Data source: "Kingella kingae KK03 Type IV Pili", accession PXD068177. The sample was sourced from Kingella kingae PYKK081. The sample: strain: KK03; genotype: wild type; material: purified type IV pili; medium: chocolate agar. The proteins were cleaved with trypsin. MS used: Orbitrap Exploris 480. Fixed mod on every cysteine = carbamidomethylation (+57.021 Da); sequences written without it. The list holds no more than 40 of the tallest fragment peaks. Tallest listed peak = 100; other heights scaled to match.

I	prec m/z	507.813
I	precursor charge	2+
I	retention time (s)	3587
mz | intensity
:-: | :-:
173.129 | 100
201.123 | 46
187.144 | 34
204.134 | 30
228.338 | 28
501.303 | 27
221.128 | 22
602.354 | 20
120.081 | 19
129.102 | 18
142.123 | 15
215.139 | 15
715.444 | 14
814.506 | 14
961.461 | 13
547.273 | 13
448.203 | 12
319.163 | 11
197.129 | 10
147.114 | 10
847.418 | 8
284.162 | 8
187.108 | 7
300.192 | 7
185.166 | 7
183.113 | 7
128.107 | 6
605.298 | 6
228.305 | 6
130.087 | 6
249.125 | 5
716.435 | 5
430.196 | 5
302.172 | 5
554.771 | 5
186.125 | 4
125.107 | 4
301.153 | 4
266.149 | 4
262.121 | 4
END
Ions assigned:
147.114,y1+
501.303,y5+
602.354,y6+
715.444,y7+
814.506,y8+
201.123,b2+
300.192,b3+
129.102,y1-H2O+
130.087,y1-NH3+
183.113,b2-H2O+
173.129,a2+
187.108,internal SV
187.144,internal LT-CO
197.129,internal LT-H2O
215.139,internal LT
266.149,internal PSV-H2O
284.162,internal PSV
Proposed peptide: SLVLTPSVAK (99%)
Explained intensity: 59% | Protein's organism: Kingella kingae | Order not shown by the fragments: S1-L2, P6-A9